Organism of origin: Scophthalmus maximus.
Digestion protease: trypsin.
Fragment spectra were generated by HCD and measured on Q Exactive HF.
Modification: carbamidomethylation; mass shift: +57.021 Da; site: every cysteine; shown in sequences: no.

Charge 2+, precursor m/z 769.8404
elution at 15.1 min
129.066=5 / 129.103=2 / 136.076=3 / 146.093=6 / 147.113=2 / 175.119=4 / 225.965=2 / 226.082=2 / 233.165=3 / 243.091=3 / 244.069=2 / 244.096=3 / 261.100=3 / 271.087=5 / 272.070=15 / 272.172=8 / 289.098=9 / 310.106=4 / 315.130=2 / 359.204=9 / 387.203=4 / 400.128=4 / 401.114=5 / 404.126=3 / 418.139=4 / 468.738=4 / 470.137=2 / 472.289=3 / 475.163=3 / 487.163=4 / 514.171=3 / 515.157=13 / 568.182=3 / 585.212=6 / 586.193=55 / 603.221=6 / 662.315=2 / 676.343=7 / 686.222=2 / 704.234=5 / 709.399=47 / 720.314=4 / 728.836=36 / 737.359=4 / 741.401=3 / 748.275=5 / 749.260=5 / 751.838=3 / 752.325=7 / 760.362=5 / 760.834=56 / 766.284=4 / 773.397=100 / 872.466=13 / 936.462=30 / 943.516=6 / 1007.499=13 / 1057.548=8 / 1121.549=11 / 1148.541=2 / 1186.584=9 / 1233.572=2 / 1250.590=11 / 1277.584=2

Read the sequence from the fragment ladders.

Precursor record: m/z 769.8404 | charge 2+ | neutral mass 1537.666 Da.

y-ion ladder, read starting at the C-terminus, from H2O plus a proton (19.018):
y1 175.119: +156.101 = R
y2 272.172: +97.053 = P
y3 359.204: +87.032 = S
y4 472.289: +113.085 = L/I
y6 676.343: +204.054 = possibly G + M(+15.99) (order not shown)
y7 773.397: +97.054 = P
y8 936.462: +163.065 = Y
y9 1007.499: +71.037 = A
y10 1121.549: +114.050 = N
y11 1250.590: +129.041 = E
From the final y ion to the full peptide (MH+): 288.08 = possibly C(+57.02) + Q (order not shown)

The b series is read from the N-terminus and starts from a proton (1.007):
b2 289.098: +288.091 = possibly C(+57.02) + Q (order not shown)
b3 418.139: +129.041 = E
b5 603.221: +185.082 = possibly A + N, or G + Q (order not shown)
b6 766.284: +163.063 = Y

Result: <gap 288.091>ENAYP<gap 204.054>LSPR, incomplete where a mass is shown. L is written for L/I.

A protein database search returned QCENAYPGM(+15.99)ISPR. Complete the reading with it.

- QC(+57.02): calculated 288.089, observed 288.091
- GM(+15.99): calculated 204.057, observed 204.054
Total: 1537.665 Da calculated, 1537.666 Da from the precursor.

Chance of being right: 99%
Assigned peaks: 136.076 is immonium Y; 175.119 is y1; 261.100 is a2; 271.087 is b2-H2O; 272.070 is b2-NH3; 272.172 is y2; 289.098 is b2; 315.130 is int ENA; 359.204 is y3; 387.203 is y7(2+); 400.128 is b3-H2O; 401.114 is b3-NH3; 404.126 is int CEN; 418.139 is b3; 468.738 is y8(2+); 472.289 is y4; 475.163 is int CENA; 514.171 is b4-H2O; 515.157 is b4-NH3; 585.212 is b5-H2O; 586.193 is b5-NH3; 603.221 is b5; 676.343 is y6; 709.399 is y7-CH4SO; 748.275 is b6-H2O; 749.260 is b6-NH3; 760.834 is parent-H2O(2+); 766.284 is b6; 773.397 is y7; 872.466 is y8-CH4SO; 936.462 is y8; 1007.499 is y9; 1057.548 is y10-CH4SO; 1121.549 is y10; 1186.584 is y11-CH4SO; 1250.590 is y11